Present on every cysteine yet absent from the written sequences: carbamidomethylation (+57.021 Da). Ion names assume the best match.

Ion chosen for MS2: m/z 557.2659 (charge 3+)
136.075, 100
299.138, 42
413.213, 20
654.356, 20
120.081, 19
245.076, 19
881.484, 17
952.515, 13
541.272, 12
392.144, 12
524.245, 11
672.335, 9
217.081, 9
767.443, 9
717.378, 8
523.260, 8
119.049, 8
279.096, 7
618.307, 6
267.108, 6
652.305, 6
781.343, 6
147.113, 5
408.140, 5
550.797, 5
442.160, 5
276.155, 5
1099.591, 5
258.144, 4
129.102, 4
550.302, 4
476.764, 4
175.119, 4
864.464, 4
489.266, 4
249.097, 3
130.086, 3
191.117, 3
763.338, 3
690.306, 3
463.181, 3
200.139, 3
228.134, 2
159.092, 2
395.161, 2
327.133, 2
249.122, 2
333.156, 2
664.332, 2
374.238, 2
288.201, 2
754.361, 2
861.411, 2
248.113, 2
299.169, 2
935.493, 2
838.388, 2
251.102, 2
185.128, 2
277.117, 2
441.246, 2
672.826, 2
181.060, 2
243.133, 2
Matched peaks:
mz,ion
120.081,imm F
129.102,y1-H2O
130.086,y1-NH3
136.075,imm Y
147.113,y1
200.139,int NL-CO
217.081,int DE-CO
228.134,int NL
245.076,int DE
249.097,int HE-H2O
249.122,int EF-CO
251.102,int YD-CO
258.144,y2-H2O
267.108,int HE
276.155,y2
277.117,int EF
279.096,int YD
299.138,a2
299.169,int ANL
327.133,b2
333.156,int FAN
392.144,int DEF
408.140,int YDE
413.213,y3
441.246,y7^2
442.160,b3
463.181,int DEFA
476.764,y8^2
523.260,y4-H2O
524.245,y4-NH3
541.272,y4
550.302,y9^2
654.356,y5
672.335,y11^2
767.443,y6
864.464,y7-NH3
881.484,y7
935.493,y8-NH3
952.515,y8
1099.591,y9
Best match: YYDEFANLIQHEK (0.99)
Modified residues: none | Monoisotopic mass: 1668.7784 Da | Error: -1.5 ppm | Cleavages seen: 11 of 12 | Protein: Fanconi anemia group D2 protein (FANCD2, Q9BXW9) | Residues: 631-643

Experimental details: Source species: Homo sapiens. These are HCD spectra.